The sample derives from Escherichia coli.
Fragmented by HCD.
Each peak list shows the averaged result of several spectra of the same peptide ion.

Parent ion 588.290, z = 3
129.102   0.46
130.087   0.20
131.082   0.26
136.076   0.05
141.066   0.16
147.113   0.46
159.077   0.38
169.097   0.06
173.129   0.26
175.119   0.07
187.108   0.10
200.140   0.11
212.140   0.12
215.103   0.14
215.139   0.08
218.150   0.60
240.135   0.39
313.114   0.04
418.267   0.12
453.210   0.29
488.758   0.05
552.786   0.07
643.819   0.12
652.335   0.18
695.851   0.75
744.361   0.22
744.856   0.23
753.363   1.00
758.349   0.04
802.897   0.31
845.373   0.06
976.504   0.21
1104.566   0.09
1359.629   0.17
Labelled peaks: 147.113 y1, 218.150 y2, 418.267 y4, 976.504 y9, 488.758 y9^2, 1104.566 y10, 552.786 y10^2, 652.335 y12^2, 695.851 y13^2, 753.363 y14^2, 802.897 y15^2, 159.077 b2, 129.102 y1-H2O, 130.087 y1-NH3, 200.140 y2-H2O, 643.819 y12-NH3^2, 744.361 y14-H2O^2, 744.856 y14-NH3^2, 141.066 b2-H2O, 240.135 b3-H2O, 131.082 a2, 187.108 internal-VD-CO, 215.103 internal-VD
Proposed peptides:
1) GTVDSQAQSDRAESIAK 99%
Mods: none; Intensity explained: 84%; Bond coverage: 9 of 16; Taxon: Escherichia coli